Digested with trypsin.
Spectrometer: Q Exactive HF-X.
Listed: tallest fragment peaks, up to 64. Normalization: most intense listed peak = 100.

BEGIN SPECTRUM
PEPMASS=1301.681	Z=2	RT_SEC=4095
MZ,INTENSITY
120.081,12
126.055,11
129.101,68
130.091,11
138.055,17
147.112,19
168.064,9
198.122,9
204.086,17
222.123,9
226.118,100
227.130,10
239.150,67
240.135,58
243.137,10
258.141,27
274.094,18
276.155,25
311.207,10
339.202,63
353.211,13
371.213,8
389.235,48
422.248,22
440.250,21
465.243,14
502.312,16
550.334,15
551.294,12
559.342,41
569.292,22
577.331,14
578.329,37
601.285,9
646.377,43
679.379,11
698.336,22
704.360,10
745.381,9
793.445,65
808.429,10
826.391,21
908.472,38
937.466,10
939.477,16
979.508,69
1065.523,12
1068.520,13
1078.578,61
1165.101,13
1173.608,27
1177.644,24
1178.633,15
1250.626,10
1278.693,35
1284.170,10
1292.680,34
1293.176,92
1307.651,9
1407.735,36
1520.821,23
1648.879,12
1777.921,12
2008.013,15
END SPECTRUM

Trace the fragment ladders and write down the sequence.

The precursor's neutral mass is 2601.347 Da, given m/z 1301.681 and charge 2+.

The y series goes from the C-terminus, and its starting value is water plus a proton (19.018):
y1 147.112: +128.094 = K
y2 276.155: +129.043 = E
y3 389.235: +113.080 = L/I
y5 559.342: +170.107 = possibly A + V, or G + L/I
y6 646.377: +87.035 = S
y7 793.445: +147.068 = F
y8 908.472: +115.027 = D
y9 979.508: +71.036 = A
y10 1078.578: +99.070 = V
y11 1177.644: +99.066 = V
y12 1278.693: +101.049 = T
y13 1407.735: +129.042 = E
y14 1520.821: +113.086 = L/I
y15 1648.879: +128.058 = Q
y16 1777.921: +129.042 = E
y18 2008.013: +230.092 = possibly E + T, or M + V
Last y ion to MH+: 594.34 = residues left unassigned

What the steps support is (594.34 Da)(230.092 Da)EQLETVVADFS(170.107 Da)LEK; they leave the rest open. Any L could be I.

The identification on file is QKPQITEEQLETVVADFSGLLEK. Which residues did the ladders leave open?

QKPQI accounts for the 594.34 gap (calc. 594.349).
TE accounts for the 230.092 gap (calc. 230.090).
GL accounts for the 170.107 gap (calc. 170.106).
The whole peptide comes to 2601.354 Da, against 2601.347 measured.

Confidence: 99%
Fragment ions: 120.081 -> imm(F); 129.101 -> y1-H2O; 147.112 -> y1; 198.122 -> internal PQ-CO; 226.118 -> internal PQ; 239.150 -> b2-H2O; 240.135 -> b2-NH3; 276.155 -> y2; 339.202 -> internal PQI; 389.235 -> y3; 440.250 -> internal PQIT; 465.243 -> b4-NH3; 559.342 -> y5; 569.292 -> internal PQITE; 578.329 -> b5-NH3; 646.377 -> y6; 679.379 -> b6-NH3; 698.336 -> internal PQITEE; 793.445 -> y7; 908.472 -> y8; 937.466 -> b8-NH3; 979.508 -> y9; 1065.523 -> b9-NH3; 1078.578 -> y10; 1165.101 -> y21-NH3++; 1173.608 -> y21++; 1177.644 -> y11; 1278.693 -> y12; 1292.680 -> p-H2O++; 1293.176 -> p-NH3++; 1307.651 -> b11-NH3; 1407.735 -> y13; 1520.821 -> y14; 1648.879 -> y15; 1777.921 -> y16; 2008.013 -> y18